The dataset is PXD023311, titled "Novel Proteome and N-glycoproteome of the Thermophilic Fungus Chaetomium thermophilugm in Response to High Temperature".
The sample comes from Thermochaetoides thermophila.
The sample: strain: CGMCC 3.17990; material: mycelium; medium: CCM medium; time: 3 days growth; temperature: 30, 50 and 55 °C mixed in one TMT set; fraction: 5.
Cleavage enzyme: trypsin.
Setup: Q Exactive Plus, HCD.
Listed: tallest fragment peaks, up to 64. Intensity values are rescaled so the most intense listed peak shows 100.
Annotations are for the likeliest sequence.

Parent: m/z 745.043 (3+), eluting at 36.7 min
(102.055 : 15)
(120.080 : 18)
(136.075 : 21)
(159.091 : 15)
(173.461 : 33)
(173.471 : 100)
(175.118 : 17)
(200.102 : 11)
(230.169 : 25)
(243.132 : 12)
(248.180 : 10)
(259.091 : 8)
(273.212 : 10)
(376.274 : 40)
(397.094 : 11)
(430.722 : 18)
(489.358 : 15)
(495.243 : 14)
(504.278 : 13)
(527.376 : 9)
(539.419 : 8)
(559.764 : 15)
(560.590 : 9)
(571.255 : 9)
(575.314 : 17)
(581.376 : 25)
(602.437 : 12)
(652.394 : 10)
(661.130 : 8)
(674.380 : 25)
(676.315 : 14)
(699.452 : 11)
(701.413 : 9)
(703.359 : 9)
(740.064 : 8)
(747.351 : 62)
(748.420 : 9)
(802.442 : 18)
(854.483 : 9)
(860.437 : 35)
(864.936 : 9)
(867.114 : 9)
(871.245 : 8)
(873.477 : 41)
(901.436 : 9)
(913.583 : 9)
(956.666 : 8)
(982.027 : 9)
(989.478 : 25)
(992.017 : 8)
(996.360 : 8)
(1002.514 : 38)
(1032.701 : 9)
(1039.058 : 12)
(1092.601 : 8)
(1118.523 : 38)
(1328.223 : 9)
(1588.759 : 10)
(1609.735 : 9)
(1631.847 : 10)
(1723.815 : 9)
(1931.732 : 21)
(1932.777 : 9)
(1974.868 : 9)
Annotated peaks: [(175.118, "y1"), (504.278, "y4"), (575.314, "y5"), (674.380, "y6"), (802.442, "y7"), (873.477, "y8"), (1002.514, "y9"), (676.315, "b4"), (747.351, "b5"), (860.437, "b6"), (989.478, "b7"), (1118.523, "b8"), (102.055, "imm(E)"), (230.169, "whole tag")]
Likeliest peptide: (tmt)-DAEMALEELEAQVAELSR - 0.99
Molecular formula: C91[13C]4H158N23[15N]O35S
From protein: Uncharacterized protein (CTHT_0024220, G0S5B5)
Location: 213-230
Taxon: Chaetomium thermophilum
Neutral mass: 2232.107 Da
Order taken from the database: D1-M4, E15-S17